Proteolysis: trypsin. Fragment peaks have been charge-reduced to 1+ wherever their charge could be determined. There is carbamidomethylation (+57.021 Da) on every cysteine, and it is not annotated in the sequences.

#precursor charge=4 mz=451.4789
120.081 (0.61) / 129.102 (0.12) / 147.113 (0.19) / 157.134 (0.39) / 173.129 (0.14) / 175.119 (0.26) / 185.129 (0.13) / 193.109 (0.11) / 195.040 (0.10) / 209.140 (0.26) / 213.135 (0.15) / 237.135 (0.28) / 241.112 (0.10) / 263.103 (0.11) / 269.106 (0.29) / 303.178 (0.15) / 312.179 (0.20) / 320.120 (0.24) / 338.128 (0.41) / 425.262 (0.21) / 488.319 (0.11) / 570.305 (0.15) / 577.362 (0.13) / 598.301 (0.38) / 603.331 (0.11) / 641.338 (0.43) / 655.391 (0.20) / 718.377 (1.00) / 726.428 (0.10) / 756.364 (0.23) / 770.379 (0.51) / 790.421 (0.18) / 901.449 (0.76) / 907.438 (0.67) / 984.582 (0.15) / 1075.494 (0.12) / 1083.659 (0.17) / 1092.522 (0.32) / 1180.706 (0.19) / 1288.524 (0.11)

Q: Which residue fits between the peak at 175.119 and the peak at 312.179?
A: The step is 137.060; histidine (H) has residue mass 137.059 and matches it.

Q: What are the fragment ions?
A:
175.119	y(1)+ +R
312.179	y(2)+ +H
425.262	y(3)+ +L
213.135	y(3)++
641.338	y(5)+ +TD
770.379	y(6)+ +E
907.438	y(7)+ +H
1092.522	y(9)+ +NA
237.135	b(2)+ +HV
598.301	b(5)+ +VDF
1075.494	y(9)-NH3+
209.140	a(2)+
570.305	a(5)+
263.103	internal DF
120.081	imm F

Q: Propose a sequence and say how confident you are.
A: HVVDFLNAHETDLHR
Conf.: 99%

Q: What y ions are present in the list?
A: y1, y2, y3, y5, y6, y7 and y9.

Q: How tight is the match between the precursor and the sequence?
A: Calc. m/z 451.4788, error +0.3 ppm.

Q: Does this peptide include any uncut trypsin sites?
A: None were missed.